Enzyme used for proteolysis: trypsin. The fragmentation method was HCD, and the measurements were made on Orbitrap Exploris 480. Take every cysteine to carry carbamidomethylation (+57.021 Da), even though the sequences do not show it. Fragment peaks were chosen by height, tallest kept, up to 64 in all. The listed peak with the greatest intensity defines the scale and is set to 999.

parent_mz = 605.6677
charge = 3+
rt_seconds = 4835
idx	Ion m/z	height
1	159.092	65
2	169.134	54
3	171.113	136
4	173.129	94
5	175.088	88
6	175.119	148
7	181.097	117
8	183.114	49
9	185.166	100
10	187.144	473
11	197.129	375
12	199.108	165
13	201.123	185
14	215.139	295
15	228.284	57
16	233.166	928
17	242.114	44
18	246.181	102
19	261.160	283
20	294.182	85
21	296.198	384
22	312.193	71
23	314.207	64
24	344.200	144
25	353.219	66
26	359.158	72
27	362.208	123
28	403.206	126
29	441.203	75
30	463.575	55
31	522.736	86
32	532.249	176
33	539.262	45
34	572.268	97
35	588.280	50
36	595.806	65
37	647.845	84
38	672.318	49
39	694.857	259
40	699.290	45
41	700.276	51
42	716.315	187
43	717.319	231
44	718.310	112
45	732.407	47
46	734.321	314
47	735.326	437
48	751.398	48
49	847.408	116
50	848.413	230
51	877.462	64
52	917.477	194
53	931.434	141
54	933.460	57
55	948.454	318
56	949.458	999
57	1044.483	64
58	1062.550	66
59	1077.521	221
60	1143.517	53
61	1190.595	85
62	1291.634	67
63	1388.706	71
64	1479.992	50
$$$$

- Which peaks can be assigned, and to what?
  {"y(3) 2+": 173.129, "a(2)": 187.144, "b(2)-H2O": 197.129, "b(2)": 215.139, "y(2)": 246.181, "internal LPT-H2O": 294.182, "b(3)-H2O": 296.198, "internal LPT": 312.193, "b(3)": 314.207, "internal YVV": 362.208, "y(9) 2+": 539.262, "y(10) 2+": 595.806, "y(12) 2+": 694.857, "y(6)": 732.407, "y(13) 2+": 751.398, "y(8)": 917.477, "y(9)": 1077.521, "y(10)": 1190.595, "y(11)": 1291.634, "y(12)": 1388.706}

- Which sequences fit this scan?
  {"LTVLPTICGQSHYVVK": 0.99}

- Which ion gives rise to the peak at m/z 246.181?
  The peak at m/z 246.181 is y(2): the last 2 residues (VK), charge 1+.

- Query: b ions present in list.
  b2 and b3.